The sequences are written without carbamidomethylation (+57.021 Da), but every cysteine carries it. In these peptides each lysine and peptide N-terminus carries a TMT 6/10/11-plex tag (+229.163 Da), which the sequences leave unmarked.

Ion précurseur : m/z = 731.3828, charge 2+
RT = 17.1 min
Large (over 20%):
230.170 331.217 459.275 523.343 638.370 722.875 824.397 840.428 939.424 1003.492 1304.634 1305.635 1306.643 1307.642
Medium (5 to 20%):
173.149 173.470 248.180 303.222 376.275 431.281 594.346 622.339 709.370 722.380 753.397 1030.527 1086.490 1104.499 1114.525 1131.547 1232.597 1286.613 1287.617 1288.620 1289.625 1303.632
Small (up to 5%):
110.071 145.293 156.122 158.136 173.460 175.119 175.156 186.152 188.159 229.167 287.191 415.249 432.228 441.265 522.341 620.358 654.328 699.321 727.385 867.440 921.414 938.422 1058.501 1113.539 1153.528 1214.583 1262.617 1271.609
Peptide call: TQYSDDFK, 0.99
Chemical formula: C60[13C]8H102N12[15N]2O21 | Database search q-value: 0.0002 | Source protein: GTPase-activating protein for-like protein (CTHT_0033600, G0S5U0) | Position in protein: 355-362 | Taxon: Chaetomium thermophilum
Assignments: 230.170 is intact tag, 303.222 is a1, 331.217 is b1, 376.275 is y1, 431.281 is a2, 441.265 is b2-H2O, 459.275 is b2, 523.343 is y2, 594.346 is a3, 620.358 is y3-H2O, 622.339 is b3, 638.370 is y3, 709.370 is b4, 722.380 is precursor-H2O++, 722.875 is precursor-NH3++, 753.397 is y4, 824.397 is b5, 840.428 is y5, 921.414 is b6-H2O, 939.424 is b6, 1003.492 is y6, 1058.501 is a7, 1086.490 is b7, 1113.539 is y7-H2O, 1114.525 is y7-NH3, 1131.547 is y7

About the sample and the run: Sampled organism(s): Thermochaetoides thermophila. Recorded for this sample: strain: CGMCC 3.17990; material: mycelium; medium: CCM medium; time: 3 days growth; temperature: 30, 50 and 55 °C mixed in one TMT set; fraction: 10. Proteolysis was carried out with trypsin. Fragment spectra were generated by HCD and measured on Q Exactive Plus.